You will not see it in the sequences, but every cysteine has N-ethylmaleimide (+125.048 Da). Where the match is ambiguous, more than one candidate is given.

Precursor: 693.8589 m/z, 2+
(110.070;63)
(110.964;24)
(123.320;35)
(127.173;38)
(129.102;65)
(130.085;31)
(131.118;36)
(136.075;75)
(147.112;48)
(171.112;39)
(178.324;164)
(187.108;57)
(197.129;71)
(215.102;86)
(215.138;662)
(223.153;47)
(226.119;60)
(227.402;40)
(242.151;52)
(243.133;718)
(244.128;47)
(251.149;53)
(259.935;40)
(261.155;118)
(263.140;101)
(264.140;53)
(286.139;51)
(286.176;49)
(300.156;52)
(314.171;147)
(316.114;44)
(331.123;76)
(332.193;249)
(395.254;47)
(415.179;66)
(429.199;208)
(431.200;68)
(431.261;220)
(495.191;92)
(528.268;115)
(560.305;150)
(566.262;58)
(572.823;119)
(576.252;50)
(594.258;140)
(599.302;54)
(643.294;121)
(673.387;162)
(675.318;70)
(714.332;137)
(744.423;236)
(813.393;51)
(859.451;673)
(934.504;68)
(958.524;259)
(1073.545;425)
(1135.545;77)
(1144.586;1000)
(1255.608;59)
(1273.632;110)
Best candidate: LEADVDALEVANK (99%)
Elemental formula: C59H99N15O23
Bond coverage: 12 of 12
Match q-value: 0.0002
Order taken from the database: none
Identified fragments: {"y1-H2O+": 129.102, "y1-NH3+": 130.085, "y1+": 147.112, "internal VA": 171.112, "internal DV-CO": 187.108, "internal DV": 215.102, "a2+": 215.138, "b2+": 243.133, "y2-NH3+": 244.128, "y2+": 261.155, "internal ADV": 286.139, "a3+": 286.176, "internal DAL": 300.156, "b3+": 314.171, "internal EAD": 316.114, "y3+": 332.193, "b4+": 429.199, "y4+": 431.261, "b5+": 528.268, "y5+": 560.305, "b6+": 643.294, "y6+": 673.387, "b7+": 714.332, "y7+": 744.423, "y8+": 859.451, "y9+": 958.524, "y10+": 1073.545, "y11+": 1144.586, "y12-H2O+": 1255.608, "y12+": 1273.632}

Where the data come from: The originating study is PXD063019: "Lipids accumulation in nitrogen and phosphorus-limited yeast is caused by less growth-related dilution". The study covers Yarrowia lipolytica and Rhodotorula toruloides. The sample: strain: IFO0880; material: cells; method: label-free data-dependent acquisition, Orbitrap Fusion Lumos. The proteins had been digested by trypsin. Ion dissociation was performed by HCD.